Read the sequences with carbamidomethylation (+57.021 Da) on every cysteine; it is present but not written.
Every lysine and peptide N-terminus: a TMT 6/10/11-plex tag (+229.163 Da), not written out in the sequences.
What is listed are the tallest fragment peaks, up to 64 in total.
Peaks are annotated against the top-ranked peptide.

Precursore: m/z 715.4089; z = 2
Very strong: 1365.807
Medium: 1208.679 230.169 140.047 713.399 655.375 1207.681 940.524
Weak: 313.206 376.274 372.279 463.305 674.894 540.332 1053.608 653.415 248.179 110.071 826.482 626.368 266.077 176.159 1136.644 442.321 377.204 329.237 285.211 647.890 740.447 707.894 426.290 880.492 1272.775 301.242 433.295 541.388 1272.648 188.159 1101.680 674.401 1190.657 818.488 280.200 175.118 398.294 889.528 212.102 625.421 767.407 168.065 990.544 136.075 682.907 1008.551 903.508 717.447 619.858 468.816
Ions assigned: 136.075 is immonium Y; 230.169 is cleaved tag; 376.274 is y1; 377.204 is b1; 426.290 is b2-CH4SO; 463.305 is y2; 540.332 is b3-CH4SO; 626.368 is y3; 653.415 is b4-CH4SO; 713.399 is y4; 740.447 is b5-CH4SO; 826.482 is y5; 903.508 is b6-CH4SO; 940.524 is y6; 990.544 is b7-CH4SO; 1053.608 is y7
Peptide matches: {"M[+15.9949]INLSYSK": "90%"}
Mods: oxidation on M1; Elemental formula: C58[13C]8H110N12[15N]2O18S; Calculated mass: 1428.8052 Da; Precursor mass error: -1.4 ppm; Intensity explained: 23%; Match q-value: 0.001; Protein: 26S proteasome regulatory subunit RPN3 (NEMVEDRAFT_v1g233482, A7SQQ7); Protein positions: 371-378; Protein's organism: Nematostella vectensis; Order not fixed by the main ion series: none

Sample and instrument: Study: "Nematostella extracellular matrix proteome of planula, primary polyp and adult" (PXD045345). The sample derives from Nematostella vectensis. The sample: material: decellularized mesoglea (extracellular matrix). Digest: trypsin. What were the spectra measured on? Q Exactive.